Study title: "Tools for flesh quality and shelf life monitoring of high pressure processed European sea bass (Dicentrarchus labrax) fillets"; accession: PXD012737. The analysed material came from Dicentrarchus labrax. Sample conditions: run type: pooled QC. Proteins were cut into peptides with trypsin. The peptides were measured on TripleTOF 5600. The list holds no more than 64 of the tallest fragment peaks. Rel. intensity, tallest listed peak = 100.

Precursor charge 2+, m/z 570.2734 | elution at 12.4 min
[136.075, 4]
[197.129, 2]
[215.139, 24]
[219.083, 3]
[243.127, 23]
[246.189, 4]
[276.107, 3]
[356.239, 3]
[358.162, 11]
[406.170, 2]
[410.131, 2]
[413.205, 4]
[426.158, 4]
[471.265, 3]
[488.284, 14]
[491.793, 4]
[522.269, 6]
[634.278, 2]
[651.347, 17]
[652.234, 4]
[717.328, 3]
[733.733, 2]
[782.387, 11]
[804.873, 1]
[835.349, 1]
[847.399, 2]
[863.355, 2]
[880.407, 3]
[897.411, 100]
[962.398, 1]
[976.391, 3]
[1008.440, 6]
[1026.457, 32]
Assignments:
488.284 → y4
651.347 → y5 +Y
782.387 → y6 +M
897.411 → y7 +D
1026.457 → y8 +E
358.162 → b3 +LED
1008.440 → y8-H2O
215.139 → a2
406.170 → int. YNQ
136.075 → Y immonium
Sequence: LEDMYNQVK [99%]
Theoretical neutral mass: 1138.5329 Da; Matched intensity: 73%; Protein match: Apolipoprotein A-I (LOC127362115, A0A8P4GDQ8); Species: Dicentrarchus labrax; Neutral mass: 1138.532 Da; Residues the ladder does not order: N6-K9